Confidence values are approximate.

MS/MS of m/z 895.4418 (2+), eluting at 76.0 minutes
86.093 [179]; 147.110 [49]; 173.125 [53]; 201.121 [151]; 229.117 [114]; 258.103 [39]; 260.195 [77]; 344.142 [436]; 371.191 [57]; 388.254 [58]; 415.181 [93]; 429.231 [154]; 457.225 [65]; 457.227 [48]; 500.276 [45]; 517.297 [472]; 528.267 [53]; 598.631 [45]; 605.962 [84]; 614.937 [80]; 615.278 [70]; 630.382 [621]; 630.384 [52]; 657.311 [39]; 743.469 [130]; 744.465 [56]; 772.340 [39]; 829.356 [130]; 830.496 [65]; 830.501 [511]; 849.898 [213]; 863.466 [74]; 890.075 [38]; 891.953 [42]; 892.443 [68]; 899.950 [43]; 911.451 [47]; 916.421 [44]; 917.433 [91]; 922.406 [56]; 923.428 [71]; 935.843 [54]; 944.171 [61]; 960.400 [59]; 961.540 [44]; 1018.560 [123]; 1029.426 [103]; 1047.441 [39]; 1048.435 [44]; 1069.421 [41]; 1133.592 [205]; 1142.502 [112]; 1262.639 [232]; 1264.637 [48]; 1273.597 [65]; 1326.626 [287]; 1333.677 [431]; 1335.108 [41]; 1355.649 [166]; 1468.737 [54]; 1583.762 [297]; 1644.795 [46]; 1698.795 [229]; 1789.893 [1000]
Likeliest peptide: LDDIAEDGMSLIEQIK - 99%
Calculated mass: 1788.8815 Da
Matched intensity: 61%
Bonds covered: 14 of 15
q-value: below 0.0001
Labelled peaks: y1 at 147.110; y2 at 260.195; y3 at 388.254; y4 at 517.297; y5 at 630.382; y6 at 743.469; y7 at 830.496; y8 at 961.540; y9 at 1018.560; y10 at 1133.592; y11 at 1262.639; y12 at 1333.677; b2 at 229.117; b3 at 344.142; b4 at 457.227; b5 at 528.267; b6 at 657.311; b7 at 772.340; b8 at 829.356; b9 at 960.400; b10 at 1047.441; b12 at 1273.597; y4-NH3 at 500.276; b10-H2O at 1029.426; b11-H2O at 1142.502; a2 at 201.121; a4 at 429.231; parent at 1789.893; IEQ internal at 371.191; DDIA internal at 415.181; b10 iso1 at 1048.435

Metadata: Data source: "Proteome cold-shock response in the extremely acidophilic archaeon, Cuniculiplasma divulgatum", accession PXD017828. Sample species: Cuniculiplasma divulgatum. The digestion used trypsin.